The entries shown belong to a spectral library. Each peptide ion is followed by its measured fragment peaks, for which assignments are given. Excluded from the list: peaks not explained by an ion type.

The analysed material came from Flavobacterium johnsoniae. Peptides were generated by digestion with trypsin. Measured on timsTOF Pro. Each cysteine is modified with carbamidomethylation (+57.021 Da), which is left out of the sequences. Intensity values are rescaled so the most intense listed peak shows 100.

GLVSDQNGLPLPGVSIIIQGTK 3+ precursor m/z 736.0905
381.247	4	GLPL internal
386.745	3	y7++
415.234	3	y4-H2O
433.240	13	y4
454.265	13	PGVSI internal
546.330	16	y5
547.823	3	y11-H2O++
659.407	17	y6
714.351	7	b7
753.353	3	b8-H2O
754.334	17	b8-NH3
771.369	7	b8
772.482	16	y7
859.517	37	y8
866.425	12	b9-H2O
884.445	16	b9
958.603	7	y9
1015.623	10	y10
1077.559	7	b11-NH3
1112.685	100	y11
1322.784	5	y13
Assignment confidence: 0.99

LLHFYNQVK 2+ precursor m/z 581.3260
336.236	2	a3
364.233	12	b3
448.200	2	HFY internal
458.738	1	b7++
483.310	2	a4
488.282	5	y4
511.305	4	b4
553.239	5	FYNQ internal
562.245	5	HFYN internal
646.372	3	a5
651.347	21	y5
674.366	4	b5
781.402	3	y6-NH3
788.414	3	b6
798.415	34	y6
916.475	7	b7
935.473	100	y7
1015.527	5	b8
1048.553	13	y8
1161.636	45	prec
Assignment confidence: 0.99

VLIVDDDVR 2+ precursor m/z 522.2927
213.162	3	b2
274.187	14	y2
326.243	6	b3
346.087	4	DDD internal
389.215	9	y3
504.243	18	y4
602.243	5	y5-NH3
619.267	44	y5
700.332	5	y6-H2O
718.337	100	y6
813.405	3	y7-H2O
831.423	79	y7
944.508	15	y8
Assignment confidence: 0.99

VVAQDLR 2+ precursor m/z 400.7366
201.124	3	DL-CO internal
229.120	2	DL internal
288.202	33	y2
315.129	13	AQD internal
386.203	4	y3-NH3
403.227	6	y3
414.196	2	VAQD internal
496.248	4	b5-NH3
514.256	3	y4-NH3
531.290	15	y4
585.299	8	y5-NH3
602.327	100	y5
701.393	29	y6
Assignment confidence: 0.99

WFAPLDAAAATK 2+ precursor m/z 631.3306
306.159	26	a2
319.199	3	y3
326.171	2	PLD internal
334.153	22	b2
390.232	4	y4
397.207	1	APLD internal
405.193	13	b3
461.272	3	y5
468.249	4	PLDAA internal
532.310	8	y6
539.281	6	PLDAAA internal
647.333	13	y7
760.419	10	y8
839.463	3	y9-H2O
857.473	100	y9
910.489	3	y10-H2O
928.508	72	y10
1075.582	12	y11
1261.650	7	prec
Assignment confidence: 0.99